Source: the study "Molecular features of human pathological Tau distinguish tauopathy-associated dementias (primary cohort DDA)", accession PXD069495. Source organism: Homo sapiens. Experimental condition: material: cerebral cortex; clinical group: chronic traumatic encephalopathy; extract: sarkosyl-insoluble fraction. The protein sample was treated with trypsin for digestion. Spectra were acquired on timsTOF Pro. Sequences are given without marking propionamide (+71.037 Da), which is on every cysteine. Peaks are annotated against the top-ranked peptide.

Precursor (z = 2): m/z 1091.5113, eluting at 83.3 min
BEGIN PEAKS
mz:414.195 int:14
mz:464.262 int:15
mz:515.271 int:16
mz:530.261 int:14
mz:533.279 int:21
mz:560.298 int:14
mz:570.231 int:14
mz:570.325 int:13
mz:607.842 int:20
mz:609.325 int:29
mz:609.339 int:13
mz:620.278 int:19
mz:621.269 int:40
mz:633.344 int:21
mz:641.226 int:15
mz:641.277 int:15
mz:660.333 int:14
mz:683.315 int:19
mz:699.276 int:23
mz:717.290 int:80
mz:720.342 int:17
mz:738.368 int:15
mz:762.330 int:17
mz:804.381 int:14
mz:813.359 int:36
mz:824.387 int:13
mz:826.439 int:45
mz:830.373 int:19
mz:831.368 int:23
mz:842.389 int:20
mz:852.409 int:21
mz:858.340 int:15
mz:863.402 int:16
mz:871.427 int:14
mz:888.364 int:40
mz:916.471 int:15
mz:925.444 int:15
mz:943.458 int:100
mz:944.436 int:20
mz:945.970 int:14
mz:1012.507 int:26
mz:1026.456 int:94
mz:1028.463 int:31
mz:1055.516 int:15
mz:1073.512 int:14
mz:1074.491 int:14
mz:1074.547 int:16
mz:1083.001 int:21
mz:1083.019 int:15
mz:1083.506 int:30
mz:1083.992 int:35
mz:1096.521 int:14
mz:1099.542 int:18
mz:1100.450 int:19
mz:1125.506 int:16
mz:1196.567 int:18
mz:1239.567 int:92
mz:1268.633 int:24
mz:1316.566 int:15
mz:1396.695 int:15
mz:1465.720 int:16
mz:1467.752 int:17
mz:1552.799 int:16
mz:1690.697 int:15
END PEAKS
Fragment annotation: b8 at 943.46, y8 at 1026.46, y10 at 1239.57, b6 at 717.29, parent-NH3++ isotope at 1083.51, y5 at 609.33, b6-H2O at 699.28, y7 at 852.41, parent-NH3++ at 1083.00, b7 at 830.37, y12 at 1465.72, y6 at 738.37, b8-H2O at 925.44, b5-H2O at 570.23
Putative IDs:
1. GQCDLELINVCNEN(+0.98)SLFK | 0.65